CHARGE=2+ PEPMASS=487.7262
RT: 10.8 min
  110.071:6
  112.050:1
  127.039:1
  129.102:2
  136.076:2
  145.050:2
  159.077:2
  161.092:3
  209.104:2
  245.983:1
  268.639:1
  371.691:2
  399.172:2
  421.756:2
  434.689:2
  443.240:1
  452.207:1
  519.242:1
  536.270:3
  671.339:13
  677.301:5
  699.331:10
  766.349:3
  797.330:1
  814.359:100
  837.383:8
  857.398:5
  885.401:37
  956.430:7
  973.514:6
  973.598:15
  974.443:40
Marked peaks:
- immonium H, 110.071
- immonium Y, 136.076
- y2, 161.092
- b2, 209.104
- b5 2+, 268.639
- b7-NH3 2+, 399.172
- b8-NH3 2+, 434.689
- b5-NH3, 519.242
- b5, 536.270
- a6, 671.339
- b6, 699.331
- y7, 766.349
- b7-NH3, 797.330
- b7, 814.359
- y8, 837.383
- a8, 857.398
- b8, 885.401
- prec, 974.443
Plausible peptides: {"HARGNYDAA": 0.99}
Matched intensity: 83%; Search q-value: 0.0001; Neutral mass: 973.438 Da; Residues whose order the peaks leave open: R3-N5

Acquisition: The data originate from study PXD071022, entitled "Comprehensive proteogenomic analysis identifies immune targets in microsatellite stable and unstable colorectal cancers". The sample comes from Homo sapiens. Conditions of this sample: material: primary tumor tissue (colon); clinical group: colorectal adenocarcinoma; extract: HLA class I peptides (W6/32 immunoprecipitation). Sample preparation did not include digestion with a protease. MS/MS acquired on Orbitrap Ascend.